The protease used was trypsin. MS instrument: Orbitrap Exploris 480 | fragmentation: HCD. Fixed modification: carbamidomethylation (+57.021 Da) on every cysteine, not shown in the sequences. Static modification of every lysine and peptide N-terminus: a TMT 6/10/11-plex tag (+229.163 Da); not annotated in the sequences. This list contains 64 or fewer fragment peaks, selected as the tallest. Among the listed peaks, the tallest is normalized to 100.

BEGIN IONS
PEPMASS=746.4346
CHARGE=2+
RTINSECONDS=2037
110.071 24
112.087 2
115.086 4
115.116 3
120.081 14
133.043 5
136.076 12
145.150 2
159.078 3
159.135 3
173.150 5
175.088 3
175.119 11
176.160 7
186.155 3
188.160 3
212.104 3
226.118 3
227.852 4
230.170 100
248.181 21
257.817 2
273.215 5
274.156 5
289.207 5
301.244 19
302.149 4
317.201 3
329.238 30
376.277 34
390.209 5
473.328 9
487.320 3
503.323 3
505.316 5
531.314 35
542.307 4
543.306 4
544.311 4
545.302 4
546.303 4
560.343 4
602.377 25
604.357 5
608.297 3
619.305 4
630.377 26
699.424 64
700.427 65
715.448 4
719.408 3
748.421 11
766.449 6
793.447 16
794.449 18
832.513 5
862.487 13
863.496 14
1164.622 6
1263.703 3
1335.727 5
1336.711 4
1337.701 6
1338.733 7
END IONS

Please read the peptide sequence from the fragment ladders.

Charge 2+ and m/z 746.4346 put the neutral mass of the precursor at 1490.855 Da.

Take water plus a proton (19.018) as the start and read the y series from the C-terminus:
y1 376.277: +357.259 = K(+229.16)
y2 505.316: +129.039 = E
y3 602.377: +97.061 = P
y4 699.424: +97.047 = P
y5 862.487: +163.063 = Y
Intact peptide (MH+) less the final y ion: 629.37 = a gap, left open

We read the b series from the N-terminus, starting from a proton (1.007):
b1 329.238: +328.231 = V with the terminal +229.16
b(n) 531.314: +202.076 = maybe A + M, or D + S, or T + T; order not shown
b(n) 630.377: +99.063 = V
b(n) 793.447: +163.070 = Y

These steps get as far as V{202.076}VYPPEK, leaving the gaps open.

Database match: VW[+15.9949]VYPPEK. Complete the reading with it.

W[+15.9949] accounts for the 202.076 gap (calc. 202.074).
Total: 1490.854 Da calculated, 1490.855 Da from the precursor.

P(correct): 90%
Ions assigned:
230.170,whole tag
699.424,y4
531.314,b2
376.277,y1
329.238,b1
630.377,b3
602.377,y3
301.244,a1
793.447,b4
863.496,y5 isotope
862.487,y5
136.076,imm Y
505.316,y2
503.323,a2